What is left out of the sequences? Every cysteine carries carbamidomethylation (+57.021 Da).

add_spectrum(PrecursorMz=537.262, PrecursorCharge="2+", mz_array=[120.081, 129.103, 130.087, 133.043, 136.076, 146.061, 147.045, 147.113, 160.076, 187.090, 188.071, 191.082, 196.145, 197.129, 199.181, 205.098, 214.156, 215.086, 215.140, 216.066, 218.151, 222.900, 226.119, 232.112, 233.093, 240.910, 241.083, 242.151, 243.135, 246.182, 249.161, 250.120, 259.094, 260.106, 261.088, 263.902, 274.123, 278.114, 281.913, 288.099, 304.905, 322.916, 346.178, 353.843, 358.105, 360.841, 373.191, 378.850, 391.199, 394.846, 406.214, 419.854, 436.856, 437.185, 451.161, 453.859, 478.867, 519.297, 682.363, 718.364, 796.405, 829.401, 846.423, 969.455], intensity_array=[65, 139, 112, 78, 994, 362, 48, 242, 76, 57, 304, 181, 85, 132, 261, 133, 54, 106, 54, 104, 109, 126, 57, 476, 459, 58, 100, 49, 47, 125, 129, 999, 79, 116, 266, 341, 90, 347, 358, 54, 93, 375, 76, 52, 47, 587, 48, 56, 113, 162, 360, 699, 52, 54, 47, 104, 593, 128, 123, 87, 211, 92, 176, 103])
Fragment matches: 147.113 y1; 246.182 y2; 406.214 y3; 519.297 y4; 682.363 y5; 796.405 y6; 278.114 b2; 129.103 y1-H2O; 130.087 y1-NH3; 260.106 b2-H2O; 261.088 b2-NH3; 250.120 a2; 373.191 int. ICV; 391.199 int. NYI; 437.185 int. YIC; 133.043 immonium C(cam); 136.076 immonium Y
Shortlist:
* NYNYICVK - 99%
PTMs: only the fixed ones | Elemental formula: C48H72N12O14S | Calculated mass: 1072.5012 Da | Matched intensity: 36% | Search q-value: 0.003 | Protein's organism: Mytilus galloprovincialis | Neutral mass: 1072.509 Da

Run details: Taxonomy: Mytilus galloprovincialis. Sample conditions: material: digestive gland. Digest: trypsin. Instrument = LTQ Orbitrap Velos.